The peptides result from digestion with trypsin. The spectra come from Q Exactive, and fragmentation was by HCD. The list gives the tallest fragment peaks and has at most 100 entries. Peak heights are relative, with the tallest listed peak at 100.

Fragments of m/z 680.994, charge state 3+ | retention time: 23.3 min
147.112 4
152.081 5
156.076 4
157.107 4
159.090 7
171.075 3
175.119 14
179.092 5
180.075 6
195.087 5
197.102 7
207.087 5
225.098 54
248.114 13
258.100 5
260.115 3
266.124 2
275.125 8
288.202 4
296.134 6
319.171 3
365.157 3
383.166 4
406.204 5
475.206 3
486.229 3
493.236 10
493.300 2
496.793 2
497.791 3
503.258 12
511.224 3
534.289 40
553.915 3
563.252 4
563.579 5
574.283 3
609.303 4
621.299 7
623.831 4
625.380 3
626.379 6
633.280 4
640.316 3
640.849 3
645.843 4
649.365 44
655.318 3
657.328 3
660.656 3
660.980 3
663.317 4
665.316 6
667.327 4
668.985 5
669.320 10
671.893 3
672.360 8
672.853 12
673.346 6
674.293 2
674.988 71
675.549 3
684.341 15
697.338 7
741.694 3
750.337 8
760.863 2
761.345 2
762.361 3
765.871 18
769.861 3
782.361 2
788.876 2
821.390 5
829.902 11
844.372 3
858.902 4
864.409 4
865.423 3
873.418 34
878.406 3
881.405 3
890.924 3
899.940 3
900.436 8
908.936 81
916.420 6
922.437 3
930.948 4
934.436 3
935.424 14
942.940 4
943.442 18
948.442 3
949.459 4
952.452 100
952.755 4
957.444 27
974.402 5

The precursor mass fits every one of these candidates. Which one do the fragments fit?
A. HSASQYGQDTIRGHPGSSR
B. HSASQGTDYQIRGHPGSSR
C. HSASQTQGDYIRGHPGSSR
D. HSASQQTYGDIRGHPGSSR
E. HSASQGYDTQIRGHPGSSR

HSASQYGQDTIRGHPGSSR, listed as A.

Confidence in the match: 99%
Assigned peaks: y1-H2O 157.107, y1 175.119, int. GH 195.087, a2 197.102, b2-H2O 207.087, b2 225.098, b3 296.134, b4-H2O 365.157, b4 383.166, y4 406.204, y5-NH3 486.229, y5 503.258, b5 511.224, y10 2+ 534.289, y6 640.316, b6 674.293, precursor-H2O 3+ 674.988, y13 2+ 684.341, y7 697.338, b14-NH3 2+ 761.345, y14 2+ 765.871, b14 2+ 769.861, y15-NH3 2+ 821.390, y15 2+ 829.902, y16-H2O 2+ 864.409, y16 2+ 873.418, b17-H2O 2+ 881.405, y17 2+ 908.936, y18-H2O 2+ 943.442, y18 2+ 952.452, b9 974.402